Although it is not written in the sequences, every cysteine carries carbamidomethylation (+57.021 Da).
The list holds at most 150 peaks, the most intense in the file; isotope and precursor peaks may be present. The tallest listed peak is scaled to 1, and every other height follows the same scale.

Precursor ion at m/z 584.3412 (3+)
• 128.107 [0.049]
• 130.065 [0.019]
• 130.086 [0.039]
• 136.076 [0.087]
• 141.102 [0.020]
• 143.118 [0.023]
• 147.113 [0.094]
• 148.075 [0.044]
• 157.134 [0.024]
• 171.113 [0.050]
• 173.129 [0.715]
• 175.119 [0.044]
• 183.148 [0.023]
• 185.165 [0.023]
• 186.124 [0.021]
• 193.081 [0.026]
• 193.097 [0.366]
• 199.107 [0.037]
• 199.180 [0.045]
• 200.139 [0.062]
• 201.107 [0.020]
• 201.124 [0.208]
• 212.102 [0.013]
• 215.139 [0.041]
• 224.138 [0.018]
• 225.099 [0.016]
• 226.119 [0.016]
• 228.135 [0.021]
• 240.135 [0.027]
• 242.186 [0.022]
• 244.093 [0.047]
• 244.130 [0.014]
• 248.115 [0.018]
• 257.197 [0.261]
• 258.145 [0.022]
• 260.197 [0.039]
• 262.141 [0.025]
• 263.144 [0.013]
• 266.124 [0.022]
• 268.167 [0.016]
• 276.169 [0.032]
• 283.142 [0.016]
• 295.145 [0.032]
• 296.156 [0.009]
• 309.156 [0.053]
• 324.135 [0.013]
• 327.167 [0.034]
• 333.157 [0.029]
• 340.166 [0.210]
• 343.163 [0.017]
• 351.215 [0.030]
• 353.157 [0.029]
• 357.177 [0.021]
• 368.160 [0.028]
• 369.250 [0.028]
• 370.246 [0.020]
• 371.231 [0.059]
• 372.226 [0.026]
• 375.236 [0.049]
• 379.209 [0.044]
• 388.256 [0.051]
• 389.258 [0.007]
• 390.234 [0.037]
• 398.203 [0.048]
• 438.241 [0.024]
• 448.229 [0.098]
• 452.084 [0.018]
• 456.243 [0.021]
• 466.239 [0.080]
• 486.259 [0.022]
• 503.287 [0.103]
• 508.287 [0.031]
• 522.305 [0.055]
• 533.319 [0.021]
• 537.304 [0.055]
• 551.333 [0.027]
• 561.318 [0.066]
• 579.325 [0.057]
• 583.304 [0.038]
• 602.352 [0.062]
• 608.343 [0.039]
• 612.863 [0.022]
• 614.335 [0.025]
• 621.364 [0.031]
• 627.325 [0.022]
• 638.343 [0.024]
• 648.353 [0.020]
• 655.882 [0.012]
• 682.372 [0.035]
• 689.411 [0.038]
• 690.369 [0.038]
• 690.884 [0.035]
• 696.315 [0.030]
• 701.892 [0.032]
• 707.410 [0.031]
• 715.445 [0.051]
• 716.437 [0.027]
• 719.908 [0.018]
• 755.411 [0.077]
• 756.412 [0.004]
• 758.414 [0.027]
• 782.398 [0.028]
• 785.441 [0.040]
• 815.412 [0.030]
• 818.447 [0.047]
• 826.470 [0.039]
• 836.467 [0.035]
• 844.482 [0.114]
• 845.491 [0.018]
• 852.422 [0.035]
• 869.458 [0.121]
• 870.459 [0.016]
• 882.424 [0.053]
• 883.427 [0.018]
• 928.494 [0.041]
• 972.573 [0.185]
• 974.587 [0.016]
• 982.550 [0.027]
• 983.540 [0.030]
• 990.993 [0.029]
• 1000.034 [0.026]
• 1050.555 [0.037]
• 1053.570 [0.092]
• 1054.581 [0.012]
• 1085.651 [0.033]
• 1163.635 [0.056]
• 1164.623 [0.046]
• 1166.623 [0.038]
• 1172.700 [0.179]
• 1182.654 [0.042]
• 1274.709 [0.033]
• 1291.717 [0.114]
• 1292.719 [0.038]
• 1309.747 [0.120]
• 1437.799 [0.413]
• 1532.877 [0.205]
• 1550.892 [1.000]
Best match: SILGAHSIKELVDQLK [99%]
Mods: none; Chemical formula: C78H135N21O24; Monoisotopic mass: 1749.9989 Da; Error: +1.6 ppm; Matched intensity: 54%; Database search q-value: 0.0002; Measured neutral mass: 1750.002 Da
Interpreted peaks: 147.113 is y1, 260.197 is y2, 388.256 is y3, 503.287 is y4, 602.352 is y5, 715.445 is y6, 844.482 is y7, 972.573 is y8, 1085.651 is y9, 1172.700 is y10, 1309.747 is y11, 690.884 is y12(2+), 1437.799 is y13, 1550.892 is y14, 201.124 is b2, 371.231 is b4, 579.325 is b6, 682.372 is b13(2+), 130.086 is y1-NH3, 242.186 is y2-H2O, 370.246 is y3-H2O, 486.259 is y4-NH3, 826.470 is y7-H2O, 1291.717 is y11-H2O, 1532.877 is y14-H2O, 561.318 is b6-H2O, 648.353 is b7-H2O, 173.129 is a2, 551.333 is a6, 143.118 is LG-CO internal, 171.113 is LG internal, 225.099 is HS internal, 240.135 is KE-H2O internal, 244.093 is DQ internal, 258.145 is KE internal, 266.124 is GAH internal, 343.163 is VDQ internal, 353.157 is GAHS internal, 357.177 is DQL internal, 379.209 is LGAH internal, 456.243 is LVDQ internal, 389.258 is y3 iso1, 845.491 is y7 iso1, 1292.719 is y11-H2O iso1

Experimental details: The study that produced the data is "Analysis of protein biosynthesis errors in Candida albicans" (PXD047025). The sample was prepared from Candida albicans. The study develops mass spectrometry and bioinformatics pipelines to detect low-level amino acid misincorporation across the Candida albicans proteome. It compares a wild-type strain with an engineered strain that misincorporates leucine at high levels at CUG codons. Each lysate was split into 8 gel fractions, and the fractions were reinjected using exclusion lists. The sample: strain: T0; genotype: wild type; material: cells; medium: YPD; time: exponential phase (OD 1.0-1.5). Protein digestion was performed with trypsin. Acquisition instrument: Q Exactive.